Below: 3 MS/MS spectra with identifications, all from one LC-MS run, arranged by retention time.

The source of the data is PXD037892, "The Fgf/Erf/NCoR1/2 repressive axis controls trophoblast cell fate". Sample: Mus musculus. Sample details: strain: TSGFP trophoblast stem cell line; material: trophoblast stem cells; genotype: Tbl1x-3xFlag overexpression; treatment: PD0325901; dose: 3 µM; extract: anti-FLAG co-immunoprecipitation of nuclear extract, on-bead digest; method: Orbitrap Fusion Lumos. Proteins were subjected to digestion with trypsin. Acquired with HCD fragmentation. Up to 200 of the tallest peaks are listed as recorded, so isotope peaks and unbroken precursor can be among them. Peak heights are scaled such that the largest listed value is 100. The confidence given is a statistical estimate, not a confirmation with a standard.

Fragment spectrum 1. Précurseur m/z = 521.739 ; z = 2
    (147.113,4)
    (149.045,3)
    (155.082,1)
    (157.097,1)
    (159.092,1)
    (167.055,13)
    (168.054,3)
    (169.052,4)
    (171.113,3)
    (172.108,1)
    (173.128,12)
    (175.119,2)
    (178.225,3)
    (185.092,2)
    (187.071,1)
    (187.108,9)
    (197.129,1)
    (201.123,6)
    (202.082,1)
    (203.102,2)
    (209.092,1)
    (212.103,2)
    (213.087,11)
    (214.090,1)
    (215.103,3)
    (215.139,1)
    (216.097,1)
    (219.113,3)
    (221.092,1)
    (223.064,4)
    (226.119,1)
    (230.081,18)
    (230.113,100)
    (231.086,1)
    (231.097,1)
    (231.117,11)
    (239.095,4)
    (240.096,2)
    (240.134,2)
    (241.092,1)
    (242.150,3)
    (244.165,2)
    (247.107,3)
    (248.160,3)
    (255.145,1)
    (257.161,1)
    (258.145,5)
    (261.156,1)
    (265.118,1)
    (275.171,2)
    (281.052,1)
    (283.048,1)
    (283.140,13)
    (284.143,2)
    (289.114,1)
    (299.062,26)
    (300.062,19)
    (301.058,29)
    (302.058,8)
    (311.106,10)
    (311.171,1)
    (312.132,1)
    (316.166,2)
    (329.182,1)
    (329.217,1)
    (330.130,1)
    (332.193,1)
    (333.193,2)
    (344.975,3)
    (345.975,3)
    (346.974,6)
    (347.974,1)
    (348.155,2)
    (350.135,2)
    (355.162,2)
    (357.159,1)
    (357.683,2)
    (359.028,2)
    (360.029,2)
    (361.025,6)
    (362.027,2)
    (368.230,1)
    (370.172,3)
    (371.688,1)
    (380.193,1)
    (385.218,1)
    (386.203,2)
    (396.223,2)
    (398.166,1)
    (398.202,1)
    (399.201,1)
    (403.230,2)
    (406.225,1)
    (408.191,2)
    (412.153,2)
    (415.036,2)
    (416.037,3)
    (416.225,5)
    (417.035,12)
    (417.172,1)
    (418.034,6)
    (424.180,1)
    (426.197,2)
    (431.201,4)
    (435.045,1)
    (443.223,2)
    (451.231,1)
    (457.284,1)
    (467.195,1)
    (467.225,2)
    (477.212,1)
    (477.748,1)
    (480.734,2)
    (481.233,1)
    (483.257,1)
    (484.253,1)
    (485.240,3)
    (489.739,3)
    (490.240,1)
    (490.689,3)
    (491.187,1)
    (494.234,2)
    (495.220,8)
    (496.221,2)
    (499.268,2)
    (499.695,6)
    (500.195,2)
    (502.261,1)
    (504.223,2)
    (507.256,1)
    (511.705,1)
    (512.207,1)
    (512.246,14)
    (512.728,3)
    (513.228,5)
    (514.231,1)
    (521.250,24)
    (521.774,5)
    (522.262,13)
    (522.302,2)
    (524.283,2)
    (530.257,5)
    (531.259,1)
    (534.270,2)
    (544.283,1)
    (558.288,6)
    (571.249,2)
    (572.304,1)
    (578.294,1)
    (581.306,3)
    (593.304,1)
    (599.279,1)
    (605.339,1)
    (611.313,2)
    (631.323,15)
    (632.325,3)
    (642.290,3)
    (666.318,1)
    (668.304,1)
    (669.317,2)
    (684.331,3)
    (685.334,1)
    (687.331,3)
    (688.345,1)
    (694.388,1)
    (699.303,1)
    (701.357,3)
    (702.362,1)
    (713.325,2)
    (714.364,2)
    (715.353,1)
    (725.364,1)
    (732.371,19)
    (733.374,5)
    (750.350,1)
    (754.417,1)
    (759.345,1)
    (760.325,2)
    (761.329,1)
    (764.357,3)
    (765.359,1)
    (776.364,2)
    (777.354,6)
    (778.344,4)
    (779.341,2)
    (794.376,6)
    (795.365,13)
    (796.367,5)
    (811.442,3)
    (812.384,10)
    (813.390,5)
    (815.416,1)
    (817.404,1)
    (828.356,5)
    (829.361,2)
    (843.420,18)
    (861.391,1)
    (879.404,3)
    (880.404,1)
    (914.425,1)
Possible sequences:
  YM(ox)TPMQQK (fairly high)
Formula: C44H71N11O14S2
Protein's organism: Mus musculus
Annotated peaks:
m/z 147.113: y1
m/z 247.107: b2-CH4SO
m/z 257.161: y2-H2O
m/z 258.145: y2-NH3
m/z 275.171: y2
m/z 311.106: b2
m/z 316.166: y5++
m/z 348.155: b3-CH4SO
m/z 357.683: y6-H2O++
m/z 385.218: y3-H2O
m/z 386.203: y3-NH3
m/z 403.230: y3
m/z 412.153: b3
m/z 431.201: y7-H2O++
m/z 489.739: parent-CH4SO++
m/z 490.240: parent-CH4SO++ M+1
m/z 512.728: parent-H2O++
m/z 513.228: parent-NH3++
m/z 534.270: y4
m/z 631.323: y5
m/z 632.325: y5 M+1
m/z 714.364: y6-H2O
m/z 732.371: y6
m/z 733.374: y6 M+1
m/z 861.391: y7-H2O
m/z 879.404: y7
m/z 880.404: y7 M+1

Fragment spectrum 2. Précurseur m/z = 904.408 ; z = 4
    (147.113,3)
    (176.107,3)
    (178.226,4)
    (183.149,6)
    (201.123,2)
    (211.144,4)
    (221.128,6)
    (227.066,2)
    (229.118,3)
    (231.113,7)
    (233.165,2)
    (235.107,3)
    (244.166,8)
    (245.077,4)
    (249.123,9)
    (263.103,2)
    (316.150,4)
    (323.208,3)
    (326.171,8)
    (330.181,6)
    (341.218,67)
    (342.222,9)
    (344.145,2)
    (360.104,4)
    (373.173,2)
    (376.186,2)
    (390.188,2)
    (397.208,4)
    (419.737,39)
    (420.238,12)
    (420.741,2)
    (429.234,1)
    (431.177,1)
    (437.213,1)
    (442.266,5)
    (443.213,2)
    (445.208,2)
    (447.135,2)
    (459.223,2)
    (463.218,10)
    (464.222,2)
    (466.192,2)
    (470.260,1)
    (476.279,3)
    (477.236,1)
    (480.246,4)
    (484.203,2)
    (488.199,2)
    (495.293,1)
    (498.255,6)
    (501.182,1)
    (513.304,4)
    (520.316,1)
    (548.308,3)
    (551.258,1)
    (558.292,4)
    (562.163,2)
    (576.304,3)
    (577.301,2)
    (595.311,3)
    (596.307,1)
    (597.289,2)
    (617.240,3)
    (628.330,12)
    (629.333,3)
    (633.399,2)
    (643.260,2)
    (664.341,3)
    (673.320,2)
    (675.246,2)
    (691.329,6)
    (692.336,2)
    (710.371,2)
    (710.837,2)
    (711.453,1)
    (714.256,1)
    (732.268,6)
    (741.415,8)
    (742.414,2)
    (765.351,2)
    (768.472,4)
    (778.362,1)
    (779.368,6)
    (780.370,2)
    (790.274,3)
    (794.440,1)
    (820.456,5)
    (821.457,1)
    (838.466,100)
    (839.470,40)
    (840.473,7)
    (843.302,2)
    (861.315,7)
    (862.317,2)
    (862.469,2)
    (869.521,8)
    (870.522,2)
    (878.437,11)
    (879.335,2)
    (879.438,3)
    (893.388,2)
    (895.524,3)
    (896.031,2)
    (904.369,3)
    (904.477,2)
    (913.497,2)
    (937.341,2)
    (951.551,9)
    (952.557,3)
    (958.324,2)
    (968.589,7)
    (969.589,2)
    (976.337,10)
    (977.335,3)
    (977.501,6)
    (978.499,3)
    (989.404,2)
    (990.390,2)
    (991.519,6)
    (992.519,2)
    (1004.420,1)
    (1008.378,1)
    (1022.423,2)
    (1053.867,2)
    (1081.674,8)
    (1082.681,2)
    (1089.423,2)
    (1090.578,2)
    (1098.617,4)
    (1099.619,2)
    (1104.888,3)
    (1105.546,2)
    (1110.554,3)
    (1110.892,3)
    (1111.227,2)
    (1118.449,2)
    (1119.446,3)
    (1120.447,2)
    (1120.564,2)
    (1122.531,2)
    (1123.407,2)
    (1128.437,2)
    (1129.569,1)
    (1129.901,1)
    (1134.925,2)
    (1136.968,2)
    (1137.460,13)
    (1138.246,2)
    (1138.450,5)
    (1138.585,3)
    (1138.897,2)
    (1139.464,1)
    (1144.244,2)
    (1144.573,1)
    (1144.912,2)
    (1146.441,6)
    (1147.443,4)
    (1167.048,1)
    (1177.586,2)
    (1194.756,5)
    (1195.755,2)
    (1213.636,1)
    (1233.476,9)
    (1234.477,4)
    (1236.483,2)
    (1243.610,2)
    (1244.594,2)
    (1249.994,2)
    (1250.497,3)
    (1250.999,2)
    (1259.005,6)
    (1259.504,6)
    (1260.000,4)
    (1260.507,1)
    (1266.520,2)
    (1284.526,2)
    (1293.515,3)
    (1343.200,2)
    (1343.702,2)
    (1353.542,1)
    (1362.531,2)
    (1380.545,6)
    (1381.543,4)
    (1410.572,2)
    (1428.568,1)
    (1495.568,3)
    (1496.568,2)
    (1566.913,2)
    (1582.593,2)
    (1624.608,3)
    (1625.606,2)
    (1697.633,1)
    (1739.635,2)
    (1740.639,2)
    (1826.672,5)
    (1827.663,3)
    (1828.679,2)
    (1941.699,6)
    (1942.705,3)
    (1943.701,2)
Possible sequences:
  FTVDLDSDEDFSGLDEKDEDEDFLPLDATPPK (high)
Formula: C158H232N34O63
Protein's organism: Mus musculus
Annotated peaks:
m/z 147.113: y1
m/z 183.149: int. LP-CO
m/z 201.123: int. TV
m/z 211.144: int. LP
m/z 221.128: a2
m/z 227.066: int. DE-H2O
m/z 229.118: int. DL
m/z 231.113: b2-H2O
m/z 235.107: int. FS
m/z 244.166: y2
m/z 245.077: int. DE
m/z 249.123: b2
m/z 263.103: int. DF
m/z 316.150: int. TVD
m/z 323.208: y3-H2O
m/z 326.171: int. PLD
m/z 330.181: b3-H2O
m/z 341.218: y3
m/z 342.222: y3 M+1
m/z 344.145: int. DLD
m/z 360.104: int. DED
m/z 373.173: int. DEK
m/z 376.186: int. DFL
m/z 397.208: int. PLDA
m/z 419.737: y8++
m/z 420.238: y8++ M+1
m/z 420.741: y8++ M+2
m/z 429.234: int. TVDL
m/z 431.177: int. DLDS
m/z 442.266: y4
m/z 443.213: int. VDLD
m/z 445.208: b4-H2O
m/z 447.135: int. DSDE
m/z 463.218: b4
m/z 464.222: b4 M+1
m/z 476.279: y9++
m/z 488.199: int. DEKD
m/z 495.293: y5-H2O
m/z 498.255: int. PLDAT
m/z 513.304: y5
m/z 548.308: a5
m/z 558.292: b5-H2O
m/z 576.304: b5
m/z 595.311: int. PLDATP
m/z 628.330: y6
m/z 629.333: y6 M+1
m/z 673.320: b6-H2O
m/z 691.329: b6
m/z 692.336: b6 M+1
m/z 741.415: y7
m/z 742.414: y7 M+1
m/z 778.362: b7
m/z 820.456: y8-H2O
m/z 821.457: y8-H2O M+1
m/z 838.466: y8
m/z 839.470: y8 M+1
m/z 840.473: y8 M+2
m/z 893.388: b8
m/z 951.551: y9
m/z 952.557: y9 M+1
m/z 1004.420: b9-H2O
m/z 1022.423: b9
m/z 1098.617: y10
m/z 1099.619: y10 M+1
m/z 1119.446: b10-H2O
m/z 1120.447: b10-H2O M+1
m/z 1122.531: y20++
m/z 1136.968: b20++
m/z 1137.460: b10
m/z 1213.636: y11
m/z 1249.994: b22-H2O++
m/z 1250.497: b22-H2O++ M+1
m/z 1250.999: b22-H2O++ M+2
m/z 1259.005: b22++
m/z 1259.504: b22++ M+1
m/z 1260.000: b22++ M+2
m/z 1260.507: b22++ M+3
m/z 1266.520: b11-H2O
m/z 1284.526: b11
m/z 1353.542: b12-H2O
m/z 1410.572: b13-H2O
m/z 1428.568: b13
Likely co-fragmented peptide: QLDSGLLLVTGPLVINR (2+), giving y6 711.453, y7 768.472, y8 869.521, y9 968.589, y10 1081.674, y11 1194.756, y15 1566.913

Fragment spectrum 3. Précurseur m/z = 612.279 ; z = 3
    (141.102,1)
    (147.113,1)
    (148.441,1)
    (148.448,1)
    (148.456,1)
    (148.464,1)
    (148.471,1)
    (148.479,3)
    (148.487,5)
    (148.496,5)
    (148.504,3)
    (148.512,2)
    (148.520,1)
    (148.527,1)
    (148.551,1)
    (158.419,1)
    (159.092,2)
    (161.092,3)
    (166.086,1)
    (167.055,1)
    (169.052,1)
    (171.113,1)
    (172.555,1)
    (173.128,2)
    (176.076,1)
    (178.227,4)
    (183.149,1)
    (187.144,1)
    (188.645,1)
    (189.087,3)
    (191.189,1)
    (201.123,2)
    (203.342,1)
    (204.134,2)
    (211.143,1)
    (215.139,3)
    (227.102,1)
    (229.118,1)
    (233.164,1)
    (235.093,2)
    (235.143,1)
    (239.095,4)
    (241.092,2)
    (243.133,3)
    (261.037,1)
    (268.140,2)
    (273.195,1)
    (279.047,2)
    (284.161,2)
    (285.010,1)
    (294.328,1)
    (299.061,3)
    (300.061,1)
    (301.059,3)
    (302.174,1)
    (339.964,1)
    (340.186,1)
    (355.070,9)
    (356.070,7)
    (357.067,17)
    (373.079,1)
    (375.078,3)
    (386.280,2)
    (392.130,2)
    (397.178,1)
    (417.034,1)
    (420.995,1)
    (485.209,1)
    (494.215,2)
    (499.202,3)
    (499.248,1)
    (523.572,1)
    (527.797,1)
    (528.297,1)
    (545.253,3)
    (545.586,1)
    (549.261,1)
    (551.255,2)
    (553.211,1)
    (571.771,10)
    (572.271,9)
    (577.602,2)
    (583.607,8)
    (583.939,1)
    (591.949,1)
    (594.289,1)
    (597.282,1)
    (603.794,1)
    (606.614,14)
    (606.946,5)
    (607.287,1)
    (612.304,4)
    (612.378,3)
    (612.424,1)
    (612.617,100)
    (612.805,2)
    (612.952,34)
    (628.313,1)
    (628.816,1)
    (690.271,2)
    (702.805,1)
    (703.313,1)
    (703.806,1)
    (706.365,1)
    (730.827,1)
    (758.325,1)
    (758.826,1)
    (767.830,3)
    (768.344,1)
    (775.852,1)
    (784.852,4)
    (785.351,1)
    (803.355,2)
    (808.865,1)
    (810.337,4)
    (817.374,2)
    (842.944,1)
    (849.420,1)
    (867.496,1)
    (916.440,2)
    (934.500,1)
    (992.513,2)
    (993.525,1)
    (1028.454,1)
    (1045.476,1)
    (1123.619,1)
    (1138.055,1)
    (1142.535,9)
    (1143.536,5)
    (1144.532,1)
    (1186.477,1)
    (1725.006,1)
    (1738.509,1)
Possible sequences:
  TSIEC(mmts)LPELIHAC(mmts)EGK (high)
Formula: C76H127N19O25S4
Protein's organism: Mus musculus
Annotated peaks:
m/z 147.113: y1
m/z 161.092: a2
m/z 189.087: b2
m/z 204.134: y2
m/z 284.161: b3-H2O
m/z 302.174: b3
m/z 340.186: int. LPE
m/z 392.130: int. IEC(mmts)
m/z 553.211: y5
m/z 571.771: y10++
m/z 572.271: y10++ M+1
m/z 628.313: y11++
m/z 628.816: y11++ M+1
m/z 690.271: y6
m/z 702.805: y12++
m/z 703.313: y12++ M+1
m/z 758.325: y13-H2O++
m/z 758.826: y13-NH3++
m/z 803.355: y7
m/z 916.440: y8
m/z 1028.454: y9-NH3
m/z 1045.476: y9
m/z 1142.535: y10
m/z 1143.536: y10 M+1
m/z 1144.532: y10 M+2